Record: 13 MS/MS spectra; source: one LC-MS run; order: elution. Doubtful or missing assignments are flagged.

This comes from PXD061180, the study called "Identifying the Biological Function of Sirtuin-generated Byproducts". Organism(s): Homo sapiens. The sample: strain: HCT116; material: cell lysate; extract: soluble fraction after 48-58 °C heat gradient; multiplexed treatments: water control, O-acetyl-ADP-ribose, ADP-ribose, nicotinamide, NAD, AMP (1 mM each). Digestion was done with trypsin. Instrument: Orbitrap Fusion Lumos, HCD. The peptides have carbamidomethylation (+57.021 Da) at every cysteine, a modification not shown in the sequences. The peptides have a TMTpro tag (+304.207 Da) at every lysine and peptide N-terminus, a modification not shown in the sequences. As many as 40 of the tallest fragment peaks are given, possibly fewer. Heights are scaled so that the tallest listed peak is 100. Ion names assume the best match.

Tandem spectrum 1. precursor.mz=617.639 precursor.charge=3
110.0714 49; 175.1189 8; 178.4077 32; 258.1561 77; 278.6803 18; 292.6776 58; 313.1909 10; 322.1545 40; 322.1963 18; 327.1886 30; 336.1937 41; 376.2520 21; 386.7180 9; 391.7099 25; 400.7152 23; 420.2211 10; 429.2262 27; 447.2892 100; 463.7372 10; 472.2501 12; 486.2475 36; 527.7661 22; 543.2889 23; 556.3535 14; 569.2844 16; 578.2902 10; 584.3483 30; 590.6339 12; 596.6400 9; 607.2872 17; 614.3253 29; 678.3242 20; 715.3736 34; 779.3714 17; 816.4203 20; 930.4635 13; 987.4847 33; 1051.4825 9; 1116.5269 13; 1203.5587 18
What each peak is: y(1)+ (175.1189); y(2)+ (322.1545); y(5)+ (607.2872); y(6)+ (678.3242); y(7)+ (779.3714); y(10)+ (1051.4825); b(1)+ (376.2520); b(2)+ (447.2892); b(3)+ (584.3483); b(3)++ (292.6776); b(4)++ (336.1937); b(5)++ (400.7152); b(6)++ (429.2262); b(7)++ (486.2475); y(2)-CH4SO+ (258.1561); y(5)-CH4SO+ (543.2889); y(6)-CH4SO+ (614.3253); y(7)-CH4SO+ (715.3736); y(8)-CH4SO+ (816.4203); y(9)-CH4SO+ (930.4635); y(10)-CH4SO+ (987.4847); y(11)-CH4SO+ (1116.5269); y(12)-CH4SO+ (1203.5587); b(4)-H2O++ (327.1886); b(5)-H2O++ (391.7099); b(6)-H2O++ (420.2211); b(8)-H2O++ (527.7661); b(9)-H2O++ (578.2902); a(3)+ (556.3535); H immonium (110.0714)
Potential peptides:
1. AAHSEGNTTAGLDM[Oxidation]R	99%
Calculated monoisotopic mass: 1849.8913 Da
Bonds covered: 12 of 14
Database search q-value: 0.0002

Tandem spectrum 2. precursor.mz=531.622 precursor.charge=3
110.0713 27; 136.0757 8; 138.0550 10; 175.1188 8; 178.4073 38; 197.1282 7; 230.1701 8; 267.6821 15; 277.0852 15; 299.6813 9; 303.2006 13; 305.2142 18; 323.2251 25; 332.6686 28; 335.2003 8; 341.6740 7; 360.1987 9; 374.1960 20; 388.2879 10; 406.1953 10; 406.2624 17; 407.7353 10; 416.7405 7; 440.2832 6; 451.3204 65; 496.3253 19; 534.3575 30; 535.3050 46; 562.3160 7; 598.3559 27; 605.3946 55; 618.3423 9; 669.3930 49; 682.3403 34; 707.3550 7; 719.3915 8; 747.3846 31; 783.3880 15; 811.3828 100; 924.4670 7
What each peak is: y(1)+ (451.3204); y(2)+ (598.3559); y(2)++ (299.6813); y(3)+ (669.3930); y(3)++ (335.2003); b(1)+ (406.2624); b(2)+ (535.3050); b(3)+ (682.3403); b(4)+ (811.3828); b(5)+ (924.4670); y(2)-CH4SO+ (534.3575); y(2)-CH4SO++ (267.6821); y(3)-CH4SO+ (605.3946); y(3)-CH4SO++ (303.2006); b(3)-CH4SO+ (618.3423); b(4)-CH4SO+ (747.3846); a(4)+ (783.3880); int(EM[Oxidation]) (277.0852); tag ion (305.2142)
Potential peptides:
1. TEM[Oxidation]EIAM[Oxidation]K	99%
Calculated monoisotopic mass: 1591.8447 Da
Bonds covered: 7 of 7
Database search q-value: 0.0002

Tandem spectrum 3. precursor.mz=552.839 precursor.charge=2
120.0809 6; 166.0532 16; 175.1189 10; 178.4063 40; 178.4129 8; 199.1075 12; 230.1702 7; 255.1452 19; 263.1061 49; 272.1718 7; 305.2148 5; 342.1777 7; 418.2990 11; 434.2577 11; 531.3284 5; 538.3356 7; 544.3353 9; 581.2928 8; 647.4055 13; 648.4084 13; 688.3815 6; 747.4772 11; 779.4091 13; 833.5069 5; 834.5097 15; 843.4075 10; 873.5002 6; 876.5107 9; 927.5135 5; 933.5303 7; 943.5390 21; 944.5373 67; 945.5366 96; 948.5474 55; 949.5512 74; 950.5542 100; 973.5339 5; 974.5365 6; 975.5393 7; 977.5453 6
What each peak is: y(1)+ (175.1189); y(2)+ (272.1718); b(1)+ (418.2990); b(3)+ (647.4055); b(5)+ (833.5069); y(2)-NH3+ (255.1452); y(3)-NH3+ (342.1777); tag ion (305.2148)
Potential peptides:
1. LTQVSPR	90%
Calculated monoisotopic mass: 1103.6623 Da
Bonds covered: 4 of 6
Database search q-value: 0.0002

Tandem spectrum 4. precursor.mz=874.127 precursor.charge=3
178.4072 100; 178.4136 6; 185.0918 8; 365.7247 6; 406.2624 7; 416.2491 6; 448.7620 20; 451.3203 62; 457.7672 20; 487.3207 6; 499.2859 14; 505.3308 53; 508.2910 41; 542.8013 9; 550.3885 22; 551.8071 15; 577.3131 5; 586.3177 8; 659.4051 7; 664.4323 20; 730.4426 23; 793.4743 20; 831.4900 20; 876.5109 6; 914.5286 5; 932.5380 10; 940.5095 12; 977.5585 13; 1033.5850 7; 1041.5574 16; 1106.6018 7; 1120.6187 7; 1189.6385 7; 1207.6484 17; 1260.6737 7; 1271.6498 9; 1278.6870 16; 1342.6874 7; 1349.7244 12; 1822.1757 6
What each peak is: y(1)+ (451.3203); y(2)+ (550.3885); y(3)+ (664.4323); y(4)+ (793.4743); y(5)+ (940.5095); y(6)+ (1041.5574); y(8)+ (1271.6498); y(9)+ (1342.6874); b(1)+ (406.2624); b(2)+ (505.3308); b(4)+ (659.4051); b(5)+ (730.4426); b(6)+ (831.4900); b(7)+ (932.5380); b(8)+ (1033.5850); b(9)+ (1120.6187); b(10)+ (1207.6484); b(11)+ (1278.6870); b(12)+ (1349.7244); y(5)-CH4SO+ (876.5109); y(6)-CH4SO+ (977.5585); y(7)-CH4SO+ (1106.6018); b(2)-H2O+ (487.3207); b(7)-H2O+ (914.5286); b(10)-H2O+ (1189.6385); b(11)-H2O+ (1260.6737)
Potential peptides:
1. TVPGATTTSSAATETM[Oxidation]ENVK	99%
Calculated monoisotopic mass: 2619.3559 Da
Bonds covered: 17 of 19
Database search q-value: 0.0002

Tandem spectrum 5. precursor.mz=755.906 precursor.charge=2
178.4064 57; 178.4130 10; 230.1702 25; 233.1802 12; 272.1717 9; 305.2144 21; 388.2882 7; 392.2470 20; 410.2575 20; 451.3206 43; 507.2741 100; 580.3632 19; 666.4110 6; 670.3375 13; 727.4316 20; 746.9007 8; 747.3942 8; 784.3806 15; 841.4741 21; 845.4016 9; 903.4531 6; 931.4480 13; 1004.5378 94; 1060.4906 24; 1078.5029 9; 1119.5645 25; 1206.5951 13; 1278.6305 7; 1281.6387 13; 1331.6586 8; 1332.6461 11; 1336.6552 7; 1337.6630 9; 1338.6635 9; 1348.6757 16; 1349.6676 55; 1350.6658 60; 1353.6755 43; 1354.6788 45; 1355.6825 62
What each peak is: y(1)+ (451.3206); y(4)+ (666.4110); b(4)+ (845.4016); b(7)+ (1060.4906); a(1)+ (392.2470); prec-H2O++ (746.9007); prec-NH3++ (747.3942); tag ion (305.2144)
Potential peptides:
1. DFYDSAGK	55%
2. something unlisted	45%

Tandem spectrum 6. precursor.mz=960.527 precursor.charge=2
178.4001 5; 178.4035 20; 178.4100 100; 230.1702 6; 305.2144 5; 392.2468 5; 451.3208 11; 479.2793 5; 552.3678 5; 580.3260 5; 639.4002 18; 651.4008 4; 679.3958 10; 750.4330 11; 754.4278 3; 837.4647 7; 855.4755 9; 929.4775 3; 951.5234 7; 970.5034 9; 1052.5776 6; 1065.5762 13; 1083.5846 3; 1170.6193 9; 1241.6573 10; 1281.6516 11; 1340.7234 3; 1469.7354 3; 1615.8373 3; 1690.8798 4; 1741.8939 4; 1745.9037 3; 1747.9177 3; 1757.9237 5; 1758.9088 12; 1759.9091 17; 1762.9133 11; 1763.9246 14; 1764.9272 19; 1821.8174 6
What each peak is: y(1)+ (451.3208); y(2)+ (552.3678); y(3)+ (639.4002); y(4)+ (754.4278); y(5)+ (855.4755); y(6)+ (970.5034); y(7)+ (1083.5846); y(8)+ (1170.6193); y(9)+ (1241.6573); y(10)+ (1340.7234); b(1)+ (392.2468); b(2)+ (479.2793); b(3)+ (580.3260); b(4)+ (679.3958); b(5)+ (750.4330); b(6)+ (837.4647); b(8)+ (1065.5762); b(10)+ (1281.6516); b(12)+ (1469.7354); a(4)+ (651.4008); prec-H2O++ (951.5234); tag ion (305.2144)
Potential peptides:
1. SSTVASLDTDSTK	99%
Calculated monoisotopic mass: 1919.0344 Da
Bonds covered: 12 of 12
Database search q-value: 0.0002

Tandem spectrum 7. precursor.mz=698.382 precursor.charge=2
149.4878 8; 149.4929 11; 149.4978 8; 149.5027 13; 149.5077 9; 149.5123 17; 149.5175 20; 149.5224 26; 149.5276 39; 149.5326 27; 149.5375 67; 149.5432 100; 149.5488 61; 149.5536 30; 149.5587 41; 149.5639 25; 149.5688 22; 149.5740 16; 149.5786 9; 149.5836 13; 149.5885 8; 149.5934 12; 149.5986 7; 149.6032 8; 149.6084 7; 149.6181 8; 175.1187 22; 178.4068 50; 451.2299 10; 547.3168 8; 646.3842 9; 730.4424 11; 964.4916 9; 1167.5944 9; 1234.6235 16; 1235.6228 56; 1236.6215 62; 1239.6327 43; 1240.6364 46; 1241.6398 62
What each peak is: y(1)+ (175.1187); y(3)+ (451.2299); b(2)+ (547.3168); b(3)+ (646.3842)
Potential peptides:
1. QNVLGEFER	90%
Calculated monoisotopic mass: 1394.7479 Da
Bonds covered: 4 of 8
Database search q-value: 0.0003

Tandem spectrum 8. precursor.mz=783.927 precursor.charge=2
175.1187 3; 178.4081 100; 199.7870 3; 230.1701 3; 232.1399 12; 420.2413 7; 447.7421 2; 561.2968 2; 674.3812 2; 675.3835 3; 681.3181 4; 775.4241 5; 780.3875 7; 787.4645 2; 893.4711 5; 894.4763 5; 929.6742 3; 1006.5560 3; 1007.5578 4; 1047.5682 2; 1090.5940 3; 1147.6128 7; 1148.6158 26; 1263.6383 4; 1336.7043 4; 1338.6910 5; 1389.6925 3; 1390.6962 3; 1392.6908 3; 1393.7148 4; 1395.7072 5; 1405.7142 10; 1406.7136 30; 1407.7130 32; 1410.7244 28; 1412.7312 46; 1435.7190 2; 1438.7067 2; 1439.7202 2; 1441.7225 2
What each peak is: y(1)+ (175.1187); y(2)+ (232.1399); y(5)+ (561.2968); y(6)+ (674.3812); y(7)+ (787.4645); y(10)+ (1147.6128); b(1)+ (420.2413); b(3)+ (681.3181); b(4)+ (780.3875); b(5)+ (893.4711); b(6)+ (1006.5560); b(5)+ isotope (894.4763)
Potential peptides:
1. DTCVILTVEGR	90%
Calculated monoisotopic mass: 1565.8408 Da
Bonds covered: 7 of 10
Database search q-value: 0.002

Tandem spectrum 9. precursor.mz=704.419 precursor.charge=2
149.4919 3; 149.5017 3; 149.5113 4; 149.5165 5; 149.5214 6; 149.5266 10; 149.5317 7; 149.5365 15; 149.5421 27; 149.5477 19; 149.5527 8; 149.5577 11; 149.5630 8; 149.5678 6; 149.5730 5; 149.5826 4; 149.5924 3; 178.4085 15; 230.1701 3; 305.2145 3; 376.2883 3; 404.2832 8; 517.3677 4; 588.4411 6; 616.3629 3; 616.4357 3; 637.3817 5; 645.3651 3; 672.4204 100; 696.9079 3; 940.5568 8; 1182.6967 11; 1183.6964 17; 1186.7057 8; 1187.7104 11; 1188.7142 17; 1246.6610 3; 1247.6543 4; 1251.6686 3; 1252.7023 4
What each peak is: y(6)+ (645.3651); b(1)+ (404.2832); b(2)+ (517.3677); b(3)+ (616.4357); y(9)-CH4SO+ (940.5568); a(1)+ (376.2883); a(3)+ (588.4411); prec-CH4SO++ (672.4204); tag ion (305.2145)
Potential peptides:
1. VLVM[Oxidation]LAAQSR	90%
Calculated monoisotopic mass: 1406.8240 Da
Bonds covered: 4 of 9
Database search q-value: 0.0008

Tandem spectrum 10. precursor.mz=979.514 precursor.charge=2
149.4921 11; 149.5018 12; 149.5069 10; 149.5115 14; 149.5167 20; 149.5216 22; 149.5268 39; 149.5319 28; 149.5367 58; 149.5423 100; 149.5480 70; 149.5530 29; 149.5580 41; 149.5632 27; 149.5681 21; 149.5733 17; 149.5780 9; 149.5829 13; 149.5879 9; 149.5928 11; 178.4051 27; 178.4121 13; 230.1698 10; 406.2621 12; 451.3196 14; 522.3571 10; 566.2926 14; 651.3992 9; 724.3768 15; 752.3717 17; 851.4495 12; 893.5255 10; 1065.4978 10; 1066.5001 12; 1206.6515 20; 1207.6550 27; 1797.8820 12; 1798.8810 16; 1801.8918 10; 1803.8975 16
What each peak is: y(1)+ (451.3196); y(2)+ (522.3571); y(3)+ (651.3992); y(5)+ (893.5255); y(8)+ (1206.6515); b(1)+ (406.2621); b(2)+ (566.2926); b(3)+ (752.3717); b(6)+ (1065.4978); a(3)+ (724.3768); b(6)+ isotope (1066.5001); y(8)+ isotope (1207.6550)
Potential peptides:
1. TCWPTDLEEAK	99%
Calculated monoisotopic mass: 1957.0112 Da
Bonds covered: 7 of 10
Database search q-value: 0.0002

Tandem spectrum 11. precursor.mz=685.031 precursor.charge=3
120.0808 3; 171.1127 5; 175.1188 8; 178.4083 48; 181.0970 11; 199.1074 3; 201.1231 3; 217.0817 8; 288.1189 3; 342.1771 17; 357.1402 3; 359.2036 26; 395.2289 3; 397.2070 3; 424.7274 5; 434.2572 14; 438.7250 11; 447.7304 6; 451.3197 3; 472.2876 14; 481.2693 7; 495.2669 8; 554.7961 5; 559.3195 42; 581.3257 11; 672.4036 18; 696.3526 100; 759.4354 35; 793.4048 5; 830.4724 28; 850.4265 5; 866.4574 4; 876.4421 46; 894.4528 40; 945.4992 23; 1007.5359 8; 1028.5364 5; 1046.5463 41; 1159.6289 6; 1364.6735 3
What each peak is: y(1)+ (175.1188); y(3)+ (359.2036); y(4)+ (472.2876); y(5)+ (559.3195); y(6)+ (672.4036); y(7)+ (759.4354); y(8)+ (830.4724); y(9)+ (945.4992); y(10)+ (1046.5463); y(11)+ (1159.6289); b(1)+ (434.2572); b(2)+ (581.3257); b(3)+ (696.3526); b(4)+ (793.4048); b(5)+ (894.4528); b(6)+ (1007.5359); y(3)-NH3+ (342.1771); y(10)-H2O+ (1028.5364); b(5)-H2O+ (876.4421); a(5)+ (866.4574); int(PT-CO) (171.1127); int(PT-H2O) (181.0970); int(PT) (199.1074); int(SL) (201.1231); int(TD) (217.0817); int(TDA) (288.1189); F immonium (120.0808)
Potential peptides:
1. EFDPTITDASLSLPSR	99%
Calculated monoisotopic mass: 2052.0700 Da
Bonds covered: 14 of 15
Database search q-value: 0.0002

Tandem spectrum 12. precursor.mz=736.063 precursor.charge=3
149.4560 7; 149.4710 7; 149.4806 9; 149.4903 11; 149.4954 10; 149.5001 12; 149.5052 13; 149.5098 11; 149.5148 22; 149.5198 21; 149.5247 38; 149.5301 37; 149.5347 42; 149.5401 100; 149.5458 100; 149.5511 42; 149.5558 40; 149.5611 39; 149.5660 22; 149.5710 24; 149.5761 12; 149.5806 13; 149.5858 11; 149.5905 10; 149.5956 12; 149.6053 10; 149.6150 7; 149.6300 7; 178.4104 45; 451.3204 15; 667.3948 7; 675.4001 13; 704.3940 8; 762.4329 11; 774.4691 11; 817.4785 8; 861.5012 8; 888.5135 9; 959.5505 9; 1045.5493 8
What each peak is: y(1)+ (451.3204); y(3)+ (667.3948); b(4)+ (762.4329); b(5)+ (861.5012); b(7)-H2O+ (1045.5493)
Potential peptides:
1. ETLNVDSIFSESEK	90%
Calculated monoisotopic mass: 2205.1662 Da
Bonds covered: 4 of 13
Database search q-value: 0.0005

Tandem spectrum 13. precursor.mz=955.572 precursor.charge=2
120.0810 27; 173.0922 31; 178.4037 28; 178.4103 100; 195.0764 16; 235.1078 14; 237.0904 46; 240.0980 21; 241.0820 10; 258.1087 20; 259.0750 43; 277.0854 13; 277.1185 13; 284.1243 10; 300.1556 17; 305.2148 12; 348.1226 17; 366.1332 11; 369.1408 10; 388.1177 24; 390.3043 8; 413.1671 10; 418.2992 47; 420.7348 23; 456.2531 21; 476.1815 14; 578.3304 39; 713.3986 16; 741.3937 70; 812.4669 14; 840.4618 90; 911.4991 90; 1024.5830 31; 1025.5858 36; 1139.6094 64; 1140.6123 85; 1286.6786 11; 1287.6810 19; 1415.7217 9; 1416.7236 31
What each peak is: b(1)+ (418.2992); a(1)+ (390.3043); tag ion (305.2148)
Potential peptides:
1. LTEDDLILLEK	60%
2. something unlisted	40%